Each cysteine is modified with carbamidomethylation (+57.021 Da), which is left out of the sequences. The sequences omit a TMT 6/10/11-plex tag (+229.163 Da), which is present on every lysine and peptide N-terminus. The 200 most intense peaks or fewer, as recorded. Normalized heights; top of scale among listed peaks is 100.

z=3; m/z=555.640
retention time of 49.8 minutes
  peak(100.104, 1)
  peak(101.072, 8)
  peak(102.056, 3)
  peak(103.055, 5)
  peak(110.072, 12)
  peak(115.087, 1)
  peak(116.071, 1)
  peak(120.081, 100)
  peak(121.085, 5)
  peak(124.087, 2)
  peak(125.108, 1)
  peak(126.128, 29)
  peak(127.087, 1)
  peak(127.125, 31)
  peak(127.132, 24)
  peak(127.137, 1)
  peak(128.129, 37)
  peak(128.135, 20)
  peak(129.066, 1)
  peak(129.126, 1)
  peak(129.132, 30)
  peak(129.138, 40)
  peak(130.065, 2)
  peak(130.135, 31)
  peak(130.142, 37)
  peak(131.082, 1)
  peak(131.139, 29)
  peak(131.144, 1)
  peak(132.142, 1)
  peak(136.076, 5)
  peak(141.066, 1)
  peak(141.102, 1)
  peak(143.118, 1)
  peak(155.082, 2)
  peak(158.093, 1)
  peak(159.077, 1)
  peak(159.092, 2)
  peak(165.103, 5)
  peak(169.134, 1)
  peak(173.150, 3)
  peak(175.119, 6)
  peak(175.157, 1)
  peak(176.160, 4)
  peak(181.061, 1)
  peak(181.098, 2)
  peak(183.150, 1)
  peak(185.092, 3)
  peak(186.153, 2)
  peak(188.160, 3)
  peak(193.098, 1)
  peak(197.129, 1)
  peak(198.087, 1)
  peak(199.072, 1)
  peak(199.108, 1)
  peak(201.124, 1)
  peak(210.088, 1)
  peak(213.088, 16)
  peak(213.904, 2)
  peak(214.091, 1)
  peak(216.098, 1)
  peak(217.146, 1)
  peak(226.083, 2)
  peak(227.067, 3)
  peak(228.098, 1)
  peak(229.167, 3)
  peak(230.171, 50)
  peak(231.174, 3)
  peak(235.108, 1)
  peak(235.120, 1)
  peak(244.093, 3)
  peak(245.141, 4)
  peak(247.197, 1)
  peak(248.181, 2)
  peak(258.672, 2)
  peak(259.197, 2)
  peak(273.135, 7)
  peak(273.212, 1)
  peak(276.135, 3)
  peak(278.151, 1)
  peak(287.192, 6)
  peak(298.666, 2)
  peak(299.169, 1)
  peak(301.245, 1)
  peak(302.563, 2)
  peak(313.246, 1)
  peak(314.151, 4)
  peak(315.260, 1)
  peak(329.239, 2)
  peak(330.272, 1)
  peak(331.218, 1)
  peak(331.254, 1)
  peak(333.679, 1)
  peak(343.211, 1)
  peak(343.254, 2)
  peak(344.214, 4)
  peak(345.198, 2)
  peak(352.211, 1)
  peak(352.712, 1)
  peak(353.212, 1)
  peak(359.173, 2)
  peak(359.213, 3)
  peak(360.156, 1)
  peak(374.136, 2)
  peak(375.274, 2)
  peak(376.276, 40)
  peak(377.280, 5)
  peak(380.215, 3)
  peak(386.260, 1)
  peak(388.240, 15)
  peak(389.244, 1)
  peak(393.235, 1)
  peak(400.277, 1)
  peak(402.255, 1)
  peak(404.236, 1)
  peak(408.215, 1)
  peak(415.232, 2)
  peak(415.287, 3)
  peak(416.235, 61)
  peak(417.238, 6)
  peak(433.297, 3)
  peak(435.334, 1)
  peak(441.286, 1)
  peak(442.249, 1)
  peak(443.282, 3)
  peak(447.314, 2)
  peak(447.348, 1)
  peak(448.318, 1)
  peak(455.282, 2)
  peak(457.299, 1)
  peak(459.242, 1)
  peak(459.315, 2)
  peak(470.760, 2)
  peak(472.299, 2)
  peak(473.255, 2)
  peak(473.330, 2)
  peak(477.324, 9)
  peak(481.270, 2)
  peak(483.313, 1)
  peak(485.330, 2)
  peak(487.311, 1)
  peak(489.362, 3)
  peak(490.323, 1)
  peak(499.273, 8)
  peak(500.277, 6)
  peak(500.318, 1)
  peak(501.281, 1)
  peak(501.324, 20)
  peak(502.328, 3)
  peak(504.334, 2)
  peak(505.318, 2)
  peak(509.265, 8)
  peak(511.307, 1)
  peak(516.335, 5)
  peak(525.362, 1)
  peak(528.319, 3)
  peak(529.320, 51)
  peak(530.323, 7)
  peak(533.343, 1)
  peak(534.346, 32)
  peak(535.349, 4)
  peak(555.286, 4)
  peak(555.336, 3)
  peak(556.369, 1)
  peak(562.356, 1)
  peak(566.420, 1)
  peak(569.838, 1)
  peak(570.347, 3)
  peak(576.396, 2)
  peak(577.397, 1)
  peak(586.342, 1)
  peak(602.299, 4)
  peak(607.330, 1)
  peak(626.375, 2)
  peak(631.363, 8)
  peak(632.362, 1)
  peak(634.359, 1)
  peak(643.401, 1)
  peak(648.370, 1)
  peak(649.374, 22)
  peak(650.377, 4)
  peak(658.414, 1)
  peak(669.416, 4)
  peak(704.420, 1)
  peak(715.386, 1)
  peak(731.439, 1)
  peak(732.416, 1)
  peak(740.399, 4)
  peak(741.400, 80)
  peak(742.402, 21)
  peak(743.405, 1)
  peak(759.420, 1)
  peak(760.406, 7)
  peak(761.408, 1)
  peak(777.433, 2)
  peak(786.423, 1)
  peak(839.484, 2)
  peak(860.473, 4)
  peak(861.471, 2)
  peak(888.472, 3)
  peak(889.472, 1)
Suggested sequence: GELPDFQDGTK (prob. 0.90)
Theoretical neutral mass: 1663.8823 Da | Cleavages seen: 10 of 10 | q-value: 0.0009 | Protein: AH receptor-interacting protein (Aip, O08915) | Protein's organism: Mus musculus | Order not shown by the fragments: none
Ion assignments: 101.07 (immonium Q); 102.06 (immonium E); 120.08 (immonium F); 121.09 (immonium F isotope); 126.13 (reporter); 127.13 (reporter); 127.13 (reporter); 127.14 (reporter); 128.13 (reporter); 128.14 (reporter); 129.13 (reporter); 129.13 (reporter); 129.14 (reporter); 130.14 (reporter); 130.14 (reporter); 131.08 (int. GT-CO); 131.14 (reporter); 131.14 (reporter); 132.14 (reporter isotope); 141.07 (int. GT-H2O); 159.08 (int. GT); 185.09 (int. PD-CO); 213.09 (int. PD); 214.09 (int. PD isotope); 216.10 (int. QD-CO); 230.17 (tag ion); 231.17 (tag ion isotope); 244.09 (int. QD); 258.67 (y3-H2O^2); 259.20 (a1); 276.14 (int. FQ); 287.19 (b1); 360.16 (int. PDF); 376.28 (y1); 377.28 (y1 isotope); 380.22 (y5-H2O^2); 388.24 (a2); 389.24 (a2 isotope); 416.24 (b2); 417.24 (b2 isotope); 459.32 (y2-H2O); 477.32 (y2); 501.32 (a3); 502.33 (a3 isotope); 511.31 (b3-H2O); 516.34 (y3-H2O); 529.32 (b3); 530.32 (b3 isotope); 534.35 (y3); 535.35 (y3 isotope); 626.38 (b4); 631.36 (y4-H2O); 632.36 (y4-H2O isotope); 649.37 (y4); 650.38 (y4 isotope); 741.40 (b5); 742.40 (b5 isotope); 743.41 (b5 2nd isotope); 759.42 (y5-H2O); 760.41 (y5-NH3); 761.41 (y5-NH3 isotope); 777.43 (y5); 860.47 (a6); 861.47 (a6 isotope); 888.47 (b6); 889.47 (b6 isotope)

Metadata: Material from Mus musculus was analysed. Sample conditions: material: skeletal muscle. Enzymatic digestion was performed using trypsin. Acquisition was done on Q Exactive HF.